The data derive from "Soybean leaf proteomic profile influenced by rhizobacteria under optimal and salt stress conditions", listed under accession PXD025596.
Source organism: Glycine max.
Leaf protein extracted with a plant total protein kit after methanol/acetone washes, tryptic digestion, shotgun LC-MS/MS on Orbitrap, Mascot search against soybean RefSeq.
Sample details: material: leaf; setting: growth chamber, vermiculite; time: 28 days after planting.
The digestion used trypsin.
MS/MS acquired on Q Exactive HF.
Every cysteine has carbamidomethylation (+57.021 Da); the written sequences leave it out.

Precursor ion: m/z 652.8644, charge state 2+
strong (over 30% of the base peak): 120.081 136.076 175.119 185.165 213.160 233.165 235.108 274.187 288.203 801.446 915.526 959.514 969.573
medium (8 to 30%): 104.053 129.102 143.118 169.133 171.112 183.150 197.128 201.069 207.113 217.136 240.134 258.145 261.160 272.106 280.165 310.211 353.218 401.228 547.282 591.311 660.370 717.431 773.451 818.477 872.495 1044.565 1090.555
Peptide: YATPVLLSADVR
P(correct): 99%
Formula: C59H97N15O18
Explained intensity: 26%
Taxon: Glycine max
Measured neutral mass: 1303.714 Da
Residues whose order the peaks leave open: Y1-A2, P4-V5, S8-D10
Fragment assignments: y1 (175.119) | y2 (274.187) | y5 (547.282) | y6 (660.370) | y7 (773.451) | y9 (969.573) | b2 (235.108) | a2 (207.113) | internal-PVL (310.211) | imm(Y) (136.076)
Probable second peptide in the scan: VLMSAPLSTDLR, charge 2, m/z 651.86; its peaks: b2 (213.160) | y2 (288.203) | y5 (591.311) | y7 (801.446) | y9 (959.514) | y10 (1090.555)